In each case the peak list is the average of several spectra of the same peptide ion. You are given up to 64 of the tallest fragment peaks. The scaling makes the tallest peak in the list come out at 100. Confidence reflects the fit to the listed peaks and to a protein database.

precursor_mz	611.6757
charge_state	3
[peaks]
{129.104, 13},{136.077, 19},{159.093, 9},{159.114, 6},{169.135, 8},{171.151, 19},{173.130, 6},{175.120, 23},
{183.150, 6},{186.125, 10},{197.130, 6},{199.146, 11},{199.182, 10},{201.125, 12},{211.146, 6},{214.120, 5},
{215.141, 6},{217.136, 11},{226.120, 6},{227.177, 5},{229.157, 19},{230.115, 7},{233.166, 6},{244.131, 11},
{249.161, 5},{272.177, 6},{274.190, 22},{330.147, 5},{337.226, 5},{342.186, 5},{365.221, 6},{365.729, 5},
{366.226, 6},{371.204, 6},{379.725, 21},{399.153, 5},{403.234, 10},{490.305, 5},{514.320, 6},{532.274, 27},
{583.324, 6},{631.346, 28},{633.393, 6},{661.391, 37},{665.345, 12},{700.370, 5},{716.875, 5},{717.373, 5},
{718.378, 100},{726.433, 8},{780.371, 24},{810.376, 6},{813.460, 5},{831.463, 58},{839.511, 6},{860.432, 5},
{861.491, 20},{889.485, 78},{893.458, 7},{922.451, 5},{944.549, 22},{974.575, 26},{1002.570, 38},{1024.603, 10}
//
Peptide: LRIMFPMIISVEEVR, secure
Modifications: none
Formula: C83H141N21O21S2
Monoisotopic mass: 1832.0052 Da
Matched intensity: 64%
Cleavages seen: 11 of 14
Source protein: Phosphoenolpyruvate-protein phosphotransferase (ptsI, P08839)
Organism: Escherichia coli
Order taken from the database: L1-M4
Interpreted peaks: 175.12 (y1) | 274.19 (y2) | 403.23 (y3) | 532.27 (y4) | 631.35 (y5) | 718.38 (y6) | 831.46 (y7) | 944.55 (y8) | 514.32 (b4) | 661.39 (b5) | 379.73 (b6²⁺) | 889.49 (b7) | 1002.57 (b8) | 700.37 (y6-H2O) | 813.46 (y7-H2O) | 716.88 (y12-H2O²⁺) | 717.37 (y12-NH3²⁺) | 633.39 (a5) | 861.49 (a7) | 974.58 (a8) | 173.13 (internal IS-CO) | 199.18 (internal II-CO) | 201.13 (internal IS) | 227.18 (internal II) | 342.19 (internal PMI)

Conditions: The sample analysed here came from Escherichia coli. The fragmentation method was HCD.